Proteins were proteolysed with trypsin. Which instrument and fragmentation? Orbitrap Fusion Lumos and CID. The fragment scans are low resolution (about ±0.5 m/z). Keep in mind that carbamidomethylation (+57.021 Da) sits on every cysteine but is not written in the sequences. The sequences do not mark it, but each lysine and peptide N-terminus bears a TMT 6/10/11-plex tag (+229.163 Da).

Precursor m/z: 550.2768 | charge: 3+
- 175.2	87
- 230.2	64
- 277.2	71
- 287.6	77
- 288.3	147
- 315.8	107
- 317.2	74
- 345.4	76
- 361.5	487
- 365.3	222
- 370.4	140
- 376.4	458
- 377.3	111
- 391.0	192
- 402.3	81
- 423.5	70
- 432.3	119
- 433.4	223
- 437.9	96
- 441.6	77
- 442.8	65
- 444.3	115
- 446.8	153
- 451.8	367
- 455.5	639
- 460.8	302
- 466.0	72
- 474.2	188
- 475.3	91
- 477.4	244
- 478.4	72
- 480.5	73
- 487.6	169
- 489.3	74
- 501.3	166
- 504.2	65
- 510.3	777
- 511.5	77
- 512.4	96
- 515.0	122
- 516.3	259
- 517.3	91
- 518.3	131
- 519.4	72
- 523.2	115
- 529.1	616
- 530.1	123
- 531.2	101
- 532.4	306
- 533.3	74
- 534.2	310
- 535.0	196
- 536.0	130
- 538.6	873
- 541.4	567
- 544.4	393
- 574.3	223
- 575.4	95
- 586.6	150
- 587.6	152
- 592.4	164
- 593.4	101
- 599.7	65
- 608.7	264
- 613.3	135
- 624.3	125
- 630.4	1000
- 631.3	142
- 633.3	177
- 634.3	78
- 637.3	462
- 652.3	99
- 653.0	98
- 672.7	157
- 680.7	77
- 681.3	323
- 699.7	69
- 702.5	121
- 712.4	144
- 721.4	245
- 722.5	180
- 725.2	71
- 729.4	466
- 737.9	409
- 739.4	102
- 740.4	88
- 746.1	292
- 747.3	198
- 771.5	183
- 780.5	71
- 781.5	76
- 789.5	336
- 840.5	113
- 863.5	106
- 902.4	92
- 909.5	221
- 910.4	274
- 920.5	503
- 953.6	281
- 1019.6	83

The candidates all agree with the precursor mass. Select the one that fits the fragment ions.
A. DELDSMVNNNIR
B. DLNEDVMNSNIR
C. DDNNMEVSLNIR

Pick A, DELDSMVNNNIR. Counting the matched b and y ions gives 16 for A, 6 for B and 8 for C.

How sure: 0.99
Annotated peaks: 175.2 y1; 288.3 y2; 315.8 y5²⁺; 317.2 a1; 345.4 b1; 365.3 y6²⁺; 402.3 y3; 451.8 b6-H2O²⁺; 460.8 b6²⁺; 474.2 y8²⁺ or b2; 510.3 b7²⁺; 516.3 y4; 517.3 y4 M+1; 544.4 precursor-H2O³⁺; 624.3 b9²⁺; 630.4 y5; 631.3 y5 M+1; 653.0 y11²⁺; 681.3 b10²⁺; 729.4 y6; 737.9 b11²⁺; 771.5 b5-H2O; 789.5 b5; 902.4 b6-H2O; 920.5 b6; 1019.6 b7